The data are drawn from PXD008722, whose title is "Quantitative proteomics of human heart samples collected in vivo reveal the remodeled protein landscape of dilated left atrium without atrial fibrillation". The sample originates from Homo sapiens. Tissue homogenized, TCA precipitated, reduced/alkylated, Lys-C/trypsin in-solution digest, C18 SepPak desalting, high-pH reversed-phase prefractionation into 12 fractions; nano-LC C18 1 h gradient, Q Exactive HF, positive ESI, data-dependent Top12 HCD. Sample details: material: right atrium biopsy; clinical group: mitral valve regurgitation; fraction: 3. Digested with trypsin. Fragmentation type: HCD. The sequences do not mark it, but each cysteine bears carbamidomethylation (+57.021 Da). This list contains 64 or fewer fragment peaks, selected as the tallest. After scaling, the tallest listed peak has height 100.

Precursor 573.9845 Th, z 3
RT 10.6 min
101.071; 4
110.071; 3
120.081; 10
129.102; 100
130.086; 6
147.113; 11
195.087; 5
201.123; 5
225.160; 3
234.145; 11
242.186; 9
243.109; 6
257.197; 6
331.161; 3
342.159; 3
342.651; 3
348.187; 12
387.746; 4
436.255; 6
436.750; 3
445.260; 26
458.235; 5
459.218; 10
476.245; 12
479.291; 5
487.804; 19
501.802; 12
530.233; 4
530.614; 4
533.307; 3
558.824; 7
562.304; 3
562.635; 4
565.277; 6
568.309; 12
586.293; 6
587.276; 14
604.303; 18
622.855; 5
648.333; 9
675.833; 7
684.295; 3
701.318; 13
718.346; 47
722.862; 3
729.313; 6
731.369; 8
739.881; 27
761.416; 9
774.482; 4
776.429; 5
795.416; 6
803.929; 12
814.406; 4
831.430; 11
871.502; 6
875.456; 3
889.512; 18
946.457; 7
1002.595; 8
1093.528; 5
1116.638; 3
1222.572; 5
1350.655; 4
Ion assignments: 101.071 (immonium Q); 129.102 (y1-18); 130.086 (y1-17); 147.113 (y1); 242.186 (y2-18); 436.255 (y7-18^2); 436.750 (y7-17^2); 445.260 (y7^2); 501.802 (y8^2); 568.309 (prec-17^3); 648.333 (y5); 701.318 (b6-17); 718.346 (b6); 776.429 (y6); 831.430 (b7); 871.502 (y7-18); 889.512 (y7); 1002.595 (y8)
Candidates:
- M[Oxidation]AEEKLILKMEQIK (prob. 0.90)
PTMs: oxidation on M1; Theoretical neutral mass: 1718.9311 Da; Precursor error: +0.4 ppm; Protein: Stathmin-2 (STMN2, Q93045); Protein's organism: Homo sapiens; Residues the ladder does not order: M1-L6, M10-I13